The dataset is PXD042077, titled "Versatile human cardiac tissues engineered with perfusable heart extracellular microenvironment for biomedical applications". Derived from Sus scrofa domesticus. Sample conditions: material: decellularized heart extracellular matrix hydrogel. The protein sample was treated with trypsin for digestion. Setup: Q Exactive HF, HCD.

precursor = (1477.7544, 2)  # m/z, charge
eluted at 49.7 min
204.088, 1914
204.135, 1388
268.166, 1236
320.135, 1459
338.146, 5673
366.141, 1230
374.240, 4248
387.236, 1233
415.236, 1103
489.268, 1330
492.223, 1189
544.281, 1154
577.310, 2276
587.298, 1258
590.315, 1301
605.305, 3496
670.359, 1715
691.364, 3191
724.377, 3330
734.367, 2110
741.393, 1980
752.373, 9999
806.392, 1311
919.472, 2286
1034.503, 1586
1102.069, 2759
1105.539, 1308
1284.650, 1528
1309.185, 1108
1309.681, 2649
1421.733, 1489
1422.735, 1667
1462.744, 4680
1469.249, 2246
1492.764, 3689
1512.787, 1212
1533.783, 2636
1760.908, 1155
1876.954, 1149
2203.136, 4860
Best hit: EAHPGLFPPTFGAVAPFLADLDTTDGLGK 99%
Modifications: none
Elemental formula: C137H204N32O41
Error: +2.7 ppm
Share of listed intensity explained: 87%
Bonds covered: 16 of 28
Observed mass: 2953.494 Da
Order not shown by the fragments: E1-H3, P4-G5, P8-F11, G12-V14, P16-L18, G26-L27, G28-K29
Fragment annotation: 204.135 y2, 374.240 y4, 489.268 y5, 590.315 y6, 691.364 y7, 806.392 y8, 919.472 y9, 1034.503 y10, 1105.539 y11, 1462.744 y14, 1533.783 y15, 1760.908 y18, 2203.136 y22, 1102.069 y22^2, 1309.185 y26^2, 338.146 b3, 492.223 b5, 605.305 b6, 752.373 b7, 1421.733 b14, 1492.764 b15, 320.135 b3-H2O, 587.298 b6-H2O, 734.367 b7-H2O, 577.310 a6, 724.377 a7, 1469.249 prec-NH3^2, 268.166 PGL internal, 415.236 PGLF internal, 544.281 PFLAD internal, 1309.681 y26^2+i, 1422.735 b14+i